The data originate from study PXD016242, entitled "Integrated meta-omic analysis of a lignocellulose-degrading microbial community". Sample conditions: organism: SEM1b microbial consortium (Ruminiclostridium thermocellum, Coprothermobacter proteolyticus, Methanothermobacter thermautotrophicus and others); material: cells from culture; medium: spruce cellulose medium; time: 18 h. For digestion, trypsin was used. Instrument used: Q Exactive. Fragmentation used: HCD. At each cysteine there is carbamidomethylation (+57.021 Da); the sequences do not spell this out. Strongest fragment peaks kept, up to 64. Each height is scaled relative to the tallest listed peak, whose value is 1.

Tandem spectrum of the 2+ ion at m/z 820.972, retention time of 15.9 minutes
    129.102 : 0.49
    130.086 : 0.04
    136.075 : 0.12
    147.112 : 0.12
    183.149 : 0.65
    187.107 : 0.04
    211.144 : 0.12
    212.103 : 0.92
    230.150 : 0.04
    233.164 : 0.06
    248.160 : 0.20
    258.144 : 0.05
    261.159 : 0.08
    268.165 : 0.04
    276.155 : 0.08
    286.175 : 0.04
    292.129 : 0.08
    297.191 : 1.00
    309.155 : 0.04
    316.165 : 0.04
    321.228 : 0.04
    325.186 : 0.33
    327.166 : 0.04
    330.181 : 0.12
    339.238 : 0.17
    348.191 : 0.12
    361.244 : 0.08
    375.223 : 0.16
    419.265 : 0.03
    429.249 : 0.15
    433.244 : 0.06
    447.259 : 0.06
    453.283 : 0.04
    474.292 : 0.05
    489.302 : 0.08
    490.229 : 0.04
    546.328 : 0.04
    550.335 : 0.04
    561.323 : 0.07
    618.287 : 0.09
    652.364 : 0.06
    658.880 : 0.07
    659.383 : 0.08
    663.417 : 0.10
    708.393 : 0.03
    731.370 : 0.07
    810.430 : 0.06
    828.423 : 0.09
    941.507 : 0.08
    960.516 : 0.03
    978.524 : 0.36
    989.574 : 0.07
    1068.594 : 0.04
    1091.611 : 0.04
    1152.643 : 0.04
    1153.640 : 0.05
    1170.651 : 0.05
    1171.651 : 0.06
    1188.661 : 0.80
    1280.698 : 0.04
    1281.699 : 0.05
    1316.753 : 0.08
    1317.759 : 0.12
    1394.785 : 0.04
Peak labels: 147.112 -> y1 | 248.160 -> y2 | 361.244 -> y3 | 489.302 -> y4 | 652.364 -> y5 | 810.430 -> y7 | 978.524 -> y9 | 1091.611 -> y10 | 1188.661 -> y11 | 1316.753 -> y12 | 658.880 -> y12^2 | 212.103 -> b3 | 325.186 -> b4 | 453.283 -> b5 | 550.335 -> b6 | 663.417 -> b7 | 989.574 -> b11 | 1152.643 -> b12 | 1280.698 -> b13 | 129.102 -> y1-H2O | 130.086 -> y1-NH3 | 230.150 -> y2-H2O | 960.516 -> y9-H2O | 1170.651 -> y11-H2O | 297.191 -> a4 | 183.149 -> internal-PI-CO | 211.144 -> internal-PI | 268.165 -> internal-GPI | 292.129 -> internal-YQ | 327.166 -> internal-PAGT | 339.238 -> internal-PIK | 490.229 -> internal-PAGTY | 618.287 -> internal-PAGTYQ | 136.075 -> immonium Y | 659.383 -> y12^2 isotope | 1153.640 -> b12 isotope | 1171.651 -> y11-H2O isotope | 1281.699 -> b13 isotope | 1317.759 -> y12 isotope
Plausible peptides: {"GGPIKPLPAGTYQITK": "99%"}
Mods: none
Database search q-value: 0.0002
Protein match: Probable butyrate kinase (buk, B5Y8N0)
Protein positions: 83-98
Measured neutral mass: 1639.929 Da
Stretches of unproven order: G1-P3, P8-A9, G10-T11